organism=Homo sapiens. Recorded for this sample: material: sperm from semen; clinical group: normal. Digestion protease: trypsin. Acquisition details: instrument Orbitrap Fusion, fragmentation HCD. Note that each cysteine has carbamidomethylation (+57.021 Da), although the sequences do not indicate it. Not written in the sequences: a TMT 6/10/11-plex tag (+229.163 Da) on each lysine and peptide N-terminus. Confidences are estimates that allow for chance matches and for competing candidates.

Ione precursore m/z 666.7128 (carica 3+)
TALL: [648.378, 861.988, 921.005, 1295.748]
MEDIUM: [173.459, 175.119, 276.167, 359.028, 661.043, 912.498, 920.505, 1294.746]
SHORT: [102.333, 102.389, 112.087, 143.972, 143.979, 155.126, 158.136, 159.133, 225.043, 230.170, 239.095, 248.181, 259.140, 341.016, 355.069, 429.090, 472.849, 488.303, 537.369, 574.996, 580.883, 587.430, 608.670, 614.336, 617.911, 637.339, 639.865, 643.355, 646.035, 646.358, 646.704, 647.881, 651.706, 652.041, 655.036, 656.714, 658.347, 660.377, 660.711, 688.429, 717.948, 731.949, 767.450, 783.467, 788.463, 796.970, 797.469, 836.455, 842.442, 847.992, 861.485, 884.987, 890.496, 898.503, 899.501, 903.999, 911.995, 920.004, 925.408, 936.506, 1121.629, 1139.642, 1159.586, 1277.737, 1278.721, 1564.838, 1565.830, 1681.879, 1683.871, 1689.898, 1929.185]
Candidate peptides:
1. KKESTNSMETR (99%)
Mods: only the fixed ones
Chemical formula: C75[13C]12H151N20[15N]3O27S
Calculated mass: 1997.1184 Da
Precursor mass error: -0.9 ppm
Backbone bonds with an ion: 9 of 10
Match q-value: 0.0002
Organism: Homo sapiens
Precursor neutral mass: 1997.117 Da
Ions assigned: 861.988 b9(2+), 276.167 y2, 661.043 precursor-NH3(3+), 912.498 b10(2+), 175.119 y1, 660.711 precursor-H2O(3+), 230.170 intact tag, 797.469 b8(2+), 537.369 b3(2+), 688.429 b6(2+), 731.949 b7(2+), 925.408 y8, 587.430 b1, 903.999 b10-NH3(2+), 580.883 b4(2+), 472.849 b2(2+), 259.140 y2-NH3, 788.463 b8-H2O(2+), 112.087 imm R-NH3